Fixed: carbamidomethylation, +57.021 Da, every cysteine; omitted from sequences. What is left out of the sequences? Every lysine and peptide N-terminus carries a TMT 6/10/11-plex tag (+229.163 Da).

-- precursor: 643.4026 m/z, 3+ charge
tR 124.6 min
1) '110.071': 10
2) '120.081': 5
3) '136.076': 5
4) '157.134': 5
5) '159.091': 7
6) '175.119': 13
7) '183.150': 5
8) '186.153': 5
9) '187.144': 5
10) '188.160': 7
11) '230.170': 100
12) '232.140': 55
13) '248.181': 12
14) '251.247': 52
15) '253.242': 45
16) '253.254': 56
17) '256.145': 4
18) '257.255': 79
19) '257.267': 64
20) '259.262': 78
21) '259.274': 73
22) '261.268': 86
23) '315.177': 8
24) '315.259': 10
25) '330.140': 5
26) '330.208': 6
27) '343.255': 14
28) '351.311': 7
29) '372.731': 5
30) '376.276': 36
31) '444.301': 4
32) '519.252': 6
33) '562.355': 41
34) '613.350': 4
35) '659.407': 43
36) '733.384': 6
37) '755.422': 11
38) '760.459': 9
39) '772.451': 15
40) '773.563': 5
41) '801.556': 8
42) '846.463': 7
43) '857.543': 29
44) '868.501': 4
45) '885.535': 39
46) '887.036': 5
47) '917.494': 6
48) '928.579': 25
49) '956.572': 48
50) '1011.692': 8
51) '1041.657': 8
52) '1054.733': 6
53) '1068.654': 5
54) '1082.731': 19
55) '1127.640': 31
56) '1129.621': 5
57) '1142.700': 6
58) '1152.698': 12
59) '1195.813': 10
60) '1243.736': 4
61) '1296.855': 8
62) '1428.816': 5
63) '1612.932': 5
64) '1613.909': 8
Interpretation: ITKPLALTLTADGR
How sure: almost certain, 99%
Runners-up: none close
PTMs: only the fixed ones
Elemental formula: C81[13C]8H156N20[15N]2O24
Calculated monoisotopic mass: 1927.1872 Da
Precursor error: -0.6 ppm
Intensity explained: 24%
Backbone bonds with an ion: 10 of 13
Taxon: Mytilus galloprovincialis
Observed mass: 1927.186 Da
Order not shown by the fragments: P4-L5, T10-D12
Annotated peaks: y1 +R = 175.119, y2 +G = 232.140, y5 +TAD = 519.252, y7 +TL = 733.384, y8 +L = 846.463, y9 +A = 917.494, y11 +PL = 1127.640, b1 +I = 343.255, b2 +T = 444.301, b3 +K = 801.556, b5 +PL = 1011.692, b6 +A = 1082.731, b7 +L = 1195.813, b8 +T = 1296.855, y3-NH3 = 330.140, a1 = 315.259, a3 = 773.563, a6 = 1054.733, whole tag = 230.170

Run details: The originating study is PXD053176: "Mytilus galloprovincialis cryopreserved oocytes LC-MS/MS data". The sample analysed here came from Mytilus galloprovincialis. Experimental condition: material: oocytes; multiplexed conditions: seawater control, DMSO 1.5 M, ethylene glycol 1.5 M, each cryoprotectant with flash freezing or monitored slow freezing; fraction: 8. Cleaved with trypsin. The peptides were measured on LTQ Orbitrap Elite.